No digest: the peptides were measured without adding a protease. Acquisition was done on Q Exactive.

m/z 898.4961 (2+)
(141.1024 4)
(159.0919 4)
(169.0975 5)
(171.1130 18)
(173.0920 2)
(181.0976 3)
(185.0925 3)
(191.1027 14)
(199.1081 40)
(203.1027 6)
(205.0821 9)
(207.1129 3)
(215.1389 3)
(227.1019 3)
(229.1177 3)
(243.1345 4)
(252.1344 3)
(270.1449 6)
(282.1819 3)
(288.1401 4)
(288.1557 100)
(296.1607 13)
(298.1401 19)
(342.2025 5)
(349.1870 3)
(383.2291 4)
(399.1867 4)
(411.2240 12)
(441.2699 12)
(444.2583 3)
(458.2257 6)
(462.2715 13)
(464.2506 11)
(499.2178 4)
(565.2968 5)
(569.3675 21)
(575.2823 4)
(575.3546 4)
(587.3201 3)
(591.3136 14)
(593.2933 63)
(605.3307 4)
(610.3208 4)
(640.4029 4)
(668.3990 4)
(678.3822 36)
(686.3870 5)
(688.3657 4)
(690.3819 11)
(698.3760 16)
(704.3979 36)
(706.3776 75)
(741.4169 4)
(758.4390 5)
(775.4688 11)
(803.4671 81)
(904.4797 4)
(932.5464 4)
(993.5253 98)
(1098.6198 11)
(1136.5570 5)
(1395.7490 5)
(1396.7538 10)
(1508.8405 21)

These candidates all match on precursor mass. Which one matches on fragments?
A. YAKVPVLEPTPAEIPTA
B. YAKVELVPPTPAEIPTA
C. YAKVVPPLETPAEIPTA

YAKVELVPPTPAEIPTA, labeled B. Count the b and y ions that match: 7 for A, 11 for B and 7 for C.

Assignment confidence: secure, 99%
Marked peaks:
141.1024: internal-PA-CO
169.0975: internal-PA
171.1130: internal-PT-CO
173.0920: y2-H2O
181.0976: internal-PT-H2O
191.1027: y2
199.1081: internal-PT
207.1129: a2
215.1389: internal-EL-CO
229.1177: internal-VE
243.1345: internal-EL
270.1449: y3-H2O
288.1557: y3
296.1607: internal-PPT
298.1401: internal-PAE
342.2025: internal-VEL
383.2291: y4-H2O
399.1867: internal-TPAE
411.2240: internal-PAEI
441.2699: internal-VELV
444.2583: b4-H2O
462.2715: b4
464.2506: internal-PPTPA
591.3136: b5
593.2933: internal-PPTPAE
686.3870: b6-H2O
698.3760: y7
704.3979: b6
775.4688: a7
803.4671: b7
993.5253: y10
1098.6198: b10
1395.7490: b13
1508.8405: b14